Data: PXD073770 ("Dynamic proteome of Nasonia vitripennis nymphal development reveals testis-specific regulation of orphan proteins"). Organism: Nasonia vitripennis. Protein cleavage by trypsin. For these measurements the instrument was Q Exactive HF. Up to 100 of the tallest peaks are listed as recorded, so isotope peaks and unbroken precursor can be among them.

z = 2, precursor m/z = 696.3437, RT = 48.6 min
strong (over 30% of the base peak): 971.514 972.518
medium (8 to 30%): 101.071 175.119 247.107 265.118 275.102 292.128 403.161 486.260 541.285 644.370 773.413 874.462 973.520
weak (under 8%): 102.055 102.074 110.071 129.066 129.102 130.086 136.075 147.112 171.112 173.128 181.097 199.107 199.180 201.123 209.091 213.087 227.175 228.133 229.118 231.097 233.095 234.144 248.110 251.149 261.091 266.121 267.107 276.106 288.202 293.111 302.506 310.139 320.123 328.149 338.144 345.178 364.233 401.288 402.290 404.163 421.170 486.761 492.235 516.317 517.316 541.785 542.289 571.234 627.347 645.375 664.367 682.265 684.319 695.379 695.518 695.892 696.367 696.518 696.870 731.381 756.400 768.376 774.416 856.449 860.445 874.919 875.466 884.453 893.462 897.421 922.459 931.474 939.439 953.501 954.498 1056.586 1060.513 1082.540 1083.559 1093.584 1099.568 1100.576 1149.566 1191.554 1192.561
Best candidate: EYQPTEQDILR
Chance of being right: 99%
Molecular formula: C60H94N16O22; Matched intensity: 79%; Bond coverage: 9 of 10; Precursor neutral mass: 1390.673 Da; Residues whose order the peaks leave open: E1-Y2
Peak identities:
- 175.119: y1
- 288.202: y2
- 401.288: y3
- 516.317: y4
- 644.370: y5
- 773.413: y6
- 874.462: y7
- 971.514: y8
- 486.260: y8 2+
- 1099.568: y9
- 293.111: b2
- 421.170: b3
- 627.347: y5-NH3
- 856.449: y7-H2O
- 953.501: y8-H2O
- 1082.540: y9-NH3
- 541.285: y9-H2O 2+
- 275.102: b2-H2O
- 403.161: b3-H2O
- 102.055: a1
- 265.118: a2
- 171.112: internal-PT-CO
- 181.097: internal-PT-H2O
- 199.107: internal-PT
- 199.180: internal-IL-CO
- 201.123: internal-DI-CO
- 213.087: internal-TE-H2O
- 227.175: internal-IL
- 229.118: internal-DI
- 231.097: internal-TE
- 292.128: internal-YQ
- 310.139: internal-PTE-H2O
- 328.149: internal-PTE
- 571.234: internal-PTEQD
- 684.319: internal-PTEQDI
- 101.071: imm. Q
- 136.075: imm. Y
- 102.074: imm. Q isotope
- 266.121: a2 isotope
- 276.106: b2-H2O isotope
- 402.290: y3 isotope
- 404.163: b3-H2O isotope
- 486.761: y8 2+ isotope
- 517.316: y4 isotope
- 541.785: y9-H2O 2+ isotope
- 542.289: y9-H2O 2+ 2nd isotope
- 645.375: y5 isotope
- 774.416: y6 isotope
- 875.466: y7 isotope
- 954.498: y8-H2O isotope
- 972.518: y8 isotope
- 973.520: y8 2nd isotope
- 1100.576: y9 isotope